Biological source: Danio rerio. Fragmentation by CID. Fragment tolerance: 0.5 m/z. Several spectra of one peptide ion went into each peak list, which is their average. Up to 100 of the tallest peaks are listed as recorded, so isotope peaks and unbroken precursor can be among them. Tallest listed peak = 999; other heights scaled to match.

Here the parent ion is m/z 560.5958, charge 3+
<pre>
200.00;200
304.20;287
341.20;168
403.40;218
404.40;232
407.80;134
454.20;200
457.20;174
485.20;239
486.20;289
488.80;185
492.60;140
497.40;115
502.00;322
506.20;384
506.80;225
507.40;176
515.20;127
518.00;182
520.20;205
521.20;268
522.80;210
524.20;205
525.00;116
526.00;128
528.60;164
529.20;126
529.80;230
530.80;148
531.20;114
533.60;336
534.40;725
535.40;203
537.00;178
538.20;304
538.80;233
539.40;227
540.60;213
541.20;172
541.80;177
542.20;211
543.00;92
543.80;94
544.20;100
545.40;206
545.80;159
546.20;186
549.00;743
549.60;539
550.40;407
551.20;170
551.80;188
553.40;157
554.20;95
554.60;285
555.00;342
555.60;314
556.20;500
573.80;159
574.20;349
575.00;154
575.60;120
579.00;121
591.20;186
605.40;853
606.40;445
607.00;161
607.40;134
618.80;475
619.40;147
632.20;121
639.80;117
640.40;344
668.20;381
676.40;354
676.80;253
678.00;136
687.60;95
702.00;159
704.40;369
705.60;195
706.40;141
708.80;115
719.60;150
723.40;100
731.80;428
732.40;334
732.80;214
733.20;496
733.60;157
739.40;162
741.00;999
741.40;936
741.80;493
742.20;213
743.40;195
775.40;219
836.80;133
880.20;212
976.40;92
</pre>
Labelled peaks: 304.20 y2, 403.40 y3, 534.40 y4, 605.40 y5, 704.40 y6, 545.40 y9^2+, 618.80 y10^2+, 676.40 y11^2+, 741.00 y12^2+, 591.20 b5, 976.40 b8, 488.80 b8^2+, 538.20 b9^2+, 573.80 b10^2+, 555.00 prec-H2O^3+, 535.40 y4 isotope, 606.40 y5 isotope, 705.60 y6 isotope
Leading candidate: AQEDM(ox)KEQVAMVER
Probability correct: 0.99
Matched intensity: 26% | Bond coverage: 9 of 13